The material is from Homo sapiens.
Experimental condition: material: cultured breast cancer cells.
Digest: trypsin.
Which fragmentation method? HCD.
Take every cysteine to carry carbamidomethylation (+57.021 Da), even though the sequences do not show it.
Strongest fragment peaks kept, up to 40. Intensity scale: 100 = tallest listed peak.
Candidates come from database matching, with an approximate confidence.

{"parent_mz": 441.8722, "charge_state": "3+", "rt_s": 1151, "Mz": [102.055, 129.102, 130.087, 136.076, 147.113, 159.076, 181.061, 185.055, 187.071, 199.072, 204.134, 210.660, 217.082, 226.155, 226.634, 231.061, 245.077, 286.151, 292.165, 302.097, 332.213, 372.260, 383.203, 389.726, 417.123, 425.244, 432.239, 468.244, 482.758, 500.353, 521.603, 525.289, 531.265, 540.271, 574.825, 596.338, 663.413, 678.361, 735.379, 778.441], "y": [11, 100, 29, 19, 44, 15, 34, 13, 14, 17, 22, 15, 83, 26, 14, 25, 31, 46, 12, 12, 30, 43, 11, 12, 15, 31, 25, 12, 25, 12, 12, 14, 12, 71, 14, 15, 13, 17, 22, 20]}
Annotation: 147.113 is y1, 372.260 is y3, 500.353 is y4, 663.413 is y5, 332.213 is y5^2, 778.441 is y6, 389.726 is y6^2, 425.244 is y7^2, 482.758 is y8^2, 540.271 is y9^2, 245.077 is b2, 129.102 is y1-18, 130.087 is y1-17, 531.265 is y9-18^2, 217.082 is a2, 159.076 is internal DA-28, 187.071 is internal DA, 226.155 is internal KP, 231.061 is internal DD, 292.165 is internal YK, 302.097 is internal DDA, 417.123 is internal DDAD, 102.055 is immonium E, 136.076 is immonium Y
Shortlist:
1. DEDDADYKPKK, probability 0.99
Mods: none
Elemental formula: C56H86N14O23
Bond coverage: 8 of 10
Species: Homo sapiens
Residues whose order the peaks leave open: D1-E2, P9-K10